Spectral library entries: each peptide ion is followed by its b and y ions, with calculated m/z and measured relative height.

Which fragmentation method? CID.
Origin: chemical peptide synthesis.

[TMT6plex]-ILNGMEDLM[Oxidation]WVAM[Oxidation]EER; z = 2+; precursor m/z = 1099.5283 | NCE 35
343.254	10	b1
456.338	10	b2
570.381	20	b3
651.277	10	y5
758.443	20	b5
887.486	30	b6
936.424	30	y7
1002.513	100	b7
1115.597	20	b8
1196.544	40	y9
1262.632	10	b9
1311.571	10	y10
1547.780	20	b11

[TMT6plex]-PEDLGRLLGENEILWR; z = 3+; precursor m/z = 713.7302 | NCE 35
327.223	3	b1
361.198	2	y2
449.253	4	b6(2+)
456.266	4	b2
474.282	5	y3
480.251	1	y7(2+)
505.795	3	b7(2+)
562.337	4	b8(2+)
571.292	55	b3
587.366	9	y4
590.848	2	b9(2+)
621.846	5	y10(2+)
655.369	11	b10(2+)
684.377	12	b4
699.896	23	y11(2+)
728.407	2	y12(2+)
741.398	3	b5
776.912	25	b12(2+)
784.949	100	y13(2+)
830.452	8	y6
833.454	20	b13(2+)
842.462	9	y14(2+)
889.996	10	b14(2+)
959.495	2	y7
983.036	20	b15(2+)
1016.516	7	y8
1129.600	4	y9
1242.684	3	y10

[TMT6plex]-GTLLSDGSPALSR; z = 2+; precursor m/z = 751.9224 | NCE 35
287.192	3	b1
344.193	2	y7(2+)
388.239	8	b2
501.323	16	b3
543.325	6	y5
614.407	18	b4
630.357	2	y6
687.378	100	y7
701.440	7	b5
802.405	5	y8
816.466	85	b6
873.488	5	b7
889.437	18	y9
960.520	16	b8
1002.521	14	y10
1115.605	5	y11
1128.610	7	b10
1216.653	3	y12
1241.694	4	b11
1328.726	4	b12

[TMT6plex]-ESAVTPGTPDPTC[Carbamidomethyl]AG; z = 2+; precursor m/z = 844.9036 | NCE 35
505.208	4	y5
517.282	2	b3
616.350	20	b4
620.234	1	y6
717.398	100	b5
814.451	2	b6
818.335	2	y8
871.472	2	b7
972.520	87	b8
1073.457	17	y11
1184.600	4	b10

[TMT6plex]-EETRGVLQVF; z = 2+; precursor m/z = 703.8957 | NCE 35
265.155	2	y2
359.213	8	b1
393.213	4	y3
401.716	3	b5(2+)
451.251	4	b6(2+)
460.272	6	y8(2+)
488.255	19	b2
506.297	3	y4
507.793	7	b7(2+)
524.793	2	y9(2+)
571.822	59	b8(2+)
589.303	4	b3
605.366	7	y5
621.356	100	b9(2+)
662.387	2	y6
745.404	5	b4
802.426	2	b5
818.488	2	y7
901.494	5	b6
919.536	20	y8
1014.578	7	b7
1048.579	6	y9
1142.637	7	b8
1241.705	1	b9

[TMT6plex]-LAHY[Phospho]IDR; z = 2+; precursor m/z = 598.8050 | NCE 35
175.119	16	y1
290.146	6	y2
343.254	27	b1
397.694	10	b4(2+)
403.230	6	y3
414.291	19	b2
427.681	4	y6(2+)
454.236	5	b5(2+)
511.749	25	b6(2+)
551.350	18	b3
646.260	7	y4
783.319	19	y5
794.380	10	b4
854.356	34	y6
907.464	10	b5
1022.491	100	b6

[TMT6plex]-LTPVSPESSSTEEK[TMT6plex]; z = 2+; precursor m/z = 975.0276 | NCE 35
343.254	22	b1
376.276	10	y1
444.302	42	b2
505.318	13	y2
541.355	2	b3
611.804	4	y9(2+)
634.361	6	y3
640.423	23	b4
655.320	3	y10(2+)
727.455	28	b5
735.409	6	y4
753.380	5	y12(2+)
803.904	7	y13(2+)
822.441	10	y5
909.473	9	y6
953.551	46	b7
996.505	23	y7
1040.583	4	b8
1125.547	3	y8
1127.615	3	b9
1214.647	3	b10
1222.600	71	y9
1309.632	45	y10
1315.694	2	b11
1408.700	5	y11
1444.737	11	b12
1505.753	100	y12
1573.779	12	b13
1606.801	26	y13

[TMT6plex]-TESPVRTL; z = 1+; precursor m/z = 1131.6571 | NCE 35
331.218	1	b1
389.251	1	y3
460.260	11	b2
547.292	13	b3
585.372	12	y5
644.345	1	b4
672.404	100	y6
743.414	13	b5
801.446	4	y7
899.515	29	b6
1000.562	18	b7

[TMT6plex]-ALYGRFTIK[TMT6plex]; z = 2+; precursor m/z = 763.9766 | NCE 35
301.207	45	b1
376.276	100	y1
414.291	33	b2
447.292	3	y5(2+)
475.803	16	y6(2+)
489.360	17	y2
519.800	9	b7(2+)
557.335	12	y7(2+)
576.342	43	b8(2+)
577.355	28	b3
590.407	22	y3
613.877	10	y8(2+)
634.376	28	b4
737.476	53	y4
790.477	21	b5
893.577	5	y5
937.546	7	b6
950.598	31	y6
1038.593	17	b7
1113.662	31	y7
1151.677	47	b8
1226.746	38	y8

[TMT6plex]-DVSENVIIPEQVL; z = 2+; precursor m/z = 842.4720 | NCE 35
345.197	1	b1
585.324	71	y5
698.408	17	y6
811.492	6	y7
873.452	5	b6
986.536	20	b7
1024.604	1	y9
1099.620	100	b8
1325.715	1	b10